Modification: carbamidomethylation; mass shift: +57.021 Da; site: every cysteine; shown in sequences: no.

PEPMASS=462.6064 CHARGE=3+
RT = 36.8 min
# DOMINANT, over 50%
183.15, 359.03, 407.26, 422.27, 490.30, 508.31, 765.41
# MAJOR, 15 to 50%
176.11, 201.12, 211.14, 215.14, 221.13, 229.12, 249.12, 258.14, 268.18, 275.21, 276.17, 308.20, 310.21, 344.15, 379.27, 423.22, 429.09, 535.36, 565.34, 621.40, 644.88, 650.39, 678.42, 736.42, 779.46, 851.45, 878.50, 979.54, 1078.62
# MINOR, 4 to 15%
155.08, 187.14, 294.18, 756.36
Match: PPIVTLDDLFKK [very high]
Molecular formula: C66H108N14O18
Cleavages seen: 9 of 11
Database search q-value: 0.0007
Neutral mass: 1384.797 Da
Termini: one end was not made by the enzyme
Residues the ladder does not order: P2-I3
Annotated peaks: b5 508.31, y6 765.41, b4 407.26, y3 422.27, b5-H2O 490.30, int PI-CO 183.15, y5 650.39, b8 851.45, y8 979.54, int PI 211.14, int FK 276.17, y4 535.36, y2 275.21, b3 308.20, y9 1078.62, int VT 201.12, b7 736.42, int LDD 344.15, int PIV 310.21, y7 878.50, y11++ 644.88, y4++ 268.18, a4 379.27, b6 621.40, int LD 229.12, int TL 215.14, int TL-CO 187.14

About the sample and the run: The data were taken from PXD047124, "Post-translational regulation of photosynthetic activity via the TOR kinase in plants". The sample analysed here came from Nicotiana benthamiana. The sample: material: leaf; treatment: AZD-8055 (TOR inhibitor); dose: 10 µM. Enzyme: trypsin. Mass spectrometer Q Exactive, fragmentation HCD.